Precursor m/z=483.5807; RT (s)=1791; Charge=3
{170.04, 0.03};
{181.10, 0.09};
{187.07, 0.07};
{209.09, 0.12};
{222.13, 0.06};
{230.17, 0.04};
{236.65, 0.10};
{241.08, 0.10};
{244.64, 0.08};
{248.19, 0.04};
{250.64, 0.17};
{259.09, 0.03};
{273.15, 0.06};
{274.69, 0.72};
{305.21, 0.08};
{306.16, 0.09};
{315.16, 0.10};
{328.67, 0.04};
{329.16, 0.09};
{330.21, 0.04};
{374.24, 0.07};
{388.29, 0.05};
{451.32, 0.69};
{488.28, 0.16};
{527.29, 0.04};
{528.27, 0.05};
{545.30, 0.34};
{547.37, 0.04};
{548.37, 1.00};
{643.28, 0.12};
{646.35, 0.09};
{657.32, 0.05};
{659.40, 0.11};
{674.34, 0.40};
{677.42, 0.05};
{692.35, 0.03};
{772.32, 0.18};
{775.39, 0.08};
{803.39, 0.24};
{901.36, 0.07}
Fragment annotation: internal GE at 187.07 | internal EE-H2O at 241.08 | internal EE at 259.09 | y2 2+ at 274.69 | whole tag at 305.21 | y3-H2O 2+ at 330.21 | y1 at 451.32 | b2-H3PO4 at 488.28 | b3-H3PO4 at 545.30 | y2 at 548.37 | b3 at 643.28 | y3-H2O at 659.40 | b4-H3PO4 at 674.34 | y3 at 677.42 | b4 at 772.32 | b5-H3PO4 at 803.39 | b5 at 901.36
Rank 1: [+304.2071]-S[+79.9663]NGEEPK[+304.2071] (99%)
Mods: a TMTpro tag on the N-terminus, phosphorylation on S1 and a TMTpro tag on K7
Chemical formula: C46[13C]14H100N11[15N]4O23P
Calculated monoisotopic mass: 1447.7205 Da
Explained intensity: 73%
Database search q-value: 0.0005
Protein's organism: Homo sapiens
Measured neutral mass: 1447.720 Da
Residues the ladder does not order: S1-G3

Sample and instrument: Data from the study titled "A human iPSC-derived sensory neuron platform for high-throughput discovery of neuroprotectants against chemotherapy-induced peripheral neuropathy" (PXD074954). The sample under study is from Homo sapiens. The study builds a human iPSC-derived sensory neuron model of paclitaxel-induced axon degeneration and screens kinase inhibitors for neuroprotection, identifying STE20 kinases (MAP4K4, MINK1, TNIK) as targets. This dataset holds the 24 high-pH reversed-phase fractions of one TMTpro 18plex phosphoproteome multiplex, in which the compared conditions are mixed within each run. SDS lysis, reduction/alkylation, methanol/chloroform precipitation, Lys-C/trypsin digestion, Fe-NTA phosphopeptide enrichment, TMTpro 18plex labelling, high-pH reversed-phase fractionation into 24 fractions, LC-MS/MS on Orbitrap Ascend. enzyme=trypsin. Run on Orbitrap Ascend, fragmented with HCD.